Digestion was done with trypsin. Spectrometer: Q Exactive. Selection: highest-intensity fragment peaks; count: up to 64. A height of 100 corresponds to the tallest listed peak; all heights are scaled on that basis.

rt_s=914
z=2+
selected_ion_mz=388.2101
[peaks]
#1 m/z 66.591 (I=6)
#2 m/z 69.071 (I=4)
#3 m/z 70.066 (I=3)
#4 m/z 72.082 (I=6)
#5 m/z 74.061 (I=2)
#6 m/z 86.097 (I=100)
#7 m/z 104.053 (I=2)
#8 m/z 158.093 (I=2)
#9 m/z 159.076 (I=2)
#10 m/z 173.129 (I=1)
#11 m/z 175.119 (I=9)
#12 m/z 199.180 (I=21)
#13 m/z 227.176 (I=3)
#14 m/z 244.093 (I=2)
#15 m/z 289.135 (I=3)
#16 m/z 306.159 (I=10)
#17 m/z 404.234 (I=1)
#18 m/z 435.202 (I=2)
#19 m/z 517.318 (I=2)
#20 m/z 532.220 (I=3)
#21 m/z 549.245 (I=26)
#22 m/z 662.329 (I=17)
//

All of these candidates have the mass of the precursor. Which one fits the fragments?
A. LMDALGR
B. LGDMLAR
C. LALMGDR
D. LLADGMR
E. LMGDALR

Answer D: LLADGMR. Matched b and y ions by option: 2 for A, 2 for B, 2 for C, 5 for D and 2 for E.

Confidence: 98%
Peak annotations: {"86.097": "L/I immonium", "549.245": "y5", "199.180": "a2", "662.329": "y6", "306.159": "y2", "175.119": "y1", "227.176": "b2", "532.220": "y5-NH3", "289.135": "y2-NH3", "244.093": "internal ADG", "158.093": "y1-NH3", "104.053": "M immonium"}